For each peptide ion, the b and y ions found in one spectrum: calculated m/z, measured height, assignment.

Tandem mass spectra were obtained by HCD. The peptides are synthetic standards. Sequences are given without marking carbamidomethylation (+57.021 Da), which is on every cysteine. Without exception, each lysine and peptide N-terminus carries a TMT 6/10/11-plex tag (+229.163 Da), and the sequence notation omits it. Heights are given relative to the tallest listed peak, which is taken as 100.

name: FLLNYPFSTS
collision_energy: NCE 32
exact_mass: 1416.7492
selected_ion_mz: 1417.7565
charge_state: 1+
mzs: [717.450,880.513,490.323,603.407,377.239,538.251,701.314,1124.634,1211.666,977.566,1312.714]
intensities: [100,58,41,41,24,9,5,5,4,2,2]
assignment: ["b4","b5","b2","b3","b1","y5","y6","b7","b8","b6","b9"]

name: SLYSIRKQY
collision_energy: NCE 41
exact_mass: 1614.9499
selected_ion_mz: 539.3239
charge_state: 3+
mzs: [680.382,430.286,593.350,317.202,650.385,667.398,182.081,475.287,793.466,949.567,512.311,593.843,1186.678,468.795,1023.615,653.916]
intensities: [100,98,93,46,45,43,27,20,19,14,13,12,7,6,6,4]
assignment: ["b4","b2","b3","b1","y8(2+)","y3","y1","b6(2+)","b5","b6","y6(2+)","y7(2+)","y7","y5(2+)","y6","b7(2+)"]

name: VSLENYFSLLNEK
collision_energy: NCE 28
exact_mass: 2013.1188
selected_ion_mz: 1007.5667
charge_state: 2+
mzs: [329.239,376.276,658.397,619.361,932.561,935.504,732.445,1079.630,416.271,529.355,1082.572,1356.736,1685.895,505.318,772.440,845.529,1282.688,1395.772,1169.604,1242.693,1485.779,1638.858,1509.815,1598.863]
intensities: [100,89,75,72,56,55,50,49,43,43,41,40,35,33,31,26,24,20,19,19,19,13,10,8]
assignment: ["b1","y1","b4","y3","y6","b6","y4","y7","b2","b3","b7","y9","y12","y2","b5","y5","b9","b10","b8","y8","y10","b12","b11","y11"]

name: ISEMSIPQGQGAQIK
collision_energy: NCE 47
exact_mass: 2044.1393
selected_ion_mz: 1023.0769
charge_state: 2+
mzs: [559.329,343.254,690.369,376.276,430.286,777.401,489.360,617.418,745.477,688.456,890.485,930.557,1155.668]
intensities: [100,59,50,47,40,38,18,7,5,4,4,3,1]
assignment: ["b3","b1","b4","y1","b2","b5","y2","y3","y5","y4","b6","y7","y9"]

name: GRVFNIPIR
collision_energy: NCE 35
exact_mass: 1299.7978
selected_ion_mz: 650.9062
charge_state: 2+
mzs: [175.119,507.308,563.850,385.256,858.520,803.473,916.557,443.293,458.782,507.814,759.451,287.192,498.340,612.383,1013.609,1014.621,288.203,689.430]
intensities: [100,29,21,19,19,16,15,14,12,11,10,6,6,6,6,4,3,3]
assignment: ["y1","b7(2+)","b8(2+)","y3","y7","b5","b6","b2","b6(2+)","y8(2+)","y6","b1","y4","y5","b7","y8","y2","b4"]

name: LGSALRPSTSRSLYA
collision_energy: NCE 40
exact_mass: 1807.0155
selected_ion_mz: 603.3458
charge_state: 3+
mzs: [558.345,981.500,414.269,487.308,253.118,671.429,400.276,343.254,733.392,797.415,884.447,600.351,696.367,556.835,491.254,506.311,625.846,661.365,678.401,569.304]
intensities: [100,79,51,42,32,30,29,20,16,14,14,11,11,9,6,5,5,3,3,2]
assignment: ["b4","y9","b6(2+)","b3","y2","b5","b2","b1","y14(2+)","y7","y8","b10(2+)","y6","b9(2+)","y9(2+)","b8(2+)","y11(2+)","y12(2+)","b11(2+)","y10(2+)"]

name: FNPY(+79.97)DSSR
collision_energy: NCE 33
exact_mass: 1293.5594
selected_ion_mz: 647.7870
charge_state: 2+
mzs: [349.183,491.282,946.391,804.292,377.239,175.119,918.335,262.151,1033.423,831.364,464.210]
intensities: [100,88,52,47,37,33,26,14,8,6,3]
assignment: ["y3","b2","b5","y6","b1","y1","y7","y2","b6","b4","y4"]

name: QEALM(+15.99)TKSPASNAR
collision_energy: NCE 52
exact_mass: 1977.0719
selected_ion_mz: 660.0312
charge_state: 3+
mzs: [487.271,358.229,175.119,558.308,530.309,615.321,246.156,671.393,360.199,447.231,702.353,518.268,902.487,580.833]
intensities: [100,92,90,71,41,31,21,20,12,10,10,6,5,2]
assignment: ["b2","b1","y1","b3","y8(2+)","y6","y2","b4","y3","y4","y7","y5","b13(2+)","y9(2+)"]